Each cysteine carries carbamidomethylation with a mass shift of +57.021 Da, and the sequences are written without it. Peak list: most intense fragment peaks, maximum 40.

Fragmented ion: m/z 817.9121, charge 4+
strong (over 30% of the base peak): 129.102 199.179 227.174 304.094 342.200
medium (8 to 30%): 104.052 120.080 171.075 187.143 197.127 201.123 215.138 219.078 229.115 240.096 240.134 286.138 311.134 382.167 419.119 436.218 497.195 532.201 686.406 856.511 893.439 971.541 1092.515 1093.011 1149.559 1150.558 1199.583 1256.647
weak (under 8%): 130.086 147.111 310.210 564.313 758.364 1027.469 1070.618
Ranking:
  ILDMGDLLTLIEQAEKTFSQEEAEKMASK	high
Theoretical neutral mass: 3267.6254 Da
Precursor mass error: -1.9 ppm
Explained intensity: 67%
Bonds covered: 9 of 28
Organism: Streptomyces coelicolor
Fragment assignments: {"y1": 147.111, "y4": 436.218, "y5": 564.313, "y8": 893.439, "y19++": 1092.515, "y21++": 1199.583, "b2": 227.174, "b3": 342.200, "b7": 758.364, "y1-H2O": 129.102, "y1-NH3": 130.086, "y18-NH3++": 1027.469, "a2": 199.179, "LT-CO internal": 187.143, "LT-H2O internal": 197.127, "LD-CO internal": 201.123, "LT internal": 215.138, "LD internal": 229.115, "GDL internal": 286.138, "DMG internal": 304.094, "DMGD internal": 419.119, "immonium M": 104.052, "immonium F": 120.080, "y19++ isotope": 1093.011}

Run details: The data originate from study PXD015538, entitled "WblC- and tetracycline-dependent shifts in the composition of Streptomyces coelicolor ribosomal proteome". Species: Streptomyces coelicolor A3(2). YEME cultures treated with 0.25 µg/ml tetracycline for 2 h; 70S ribosomes purified by sucrose gradient, urea denatured, reduced, alkylated, trypsin digested, C18 cleaned; nanoLC C18 100 min gradient, Q Exactive HCD, label-free quantification in MaxQuant. Proteins were proteolysed with trypsin. The peptide ions were fragmented by HCD; the mass spectrometer was Q Exactive.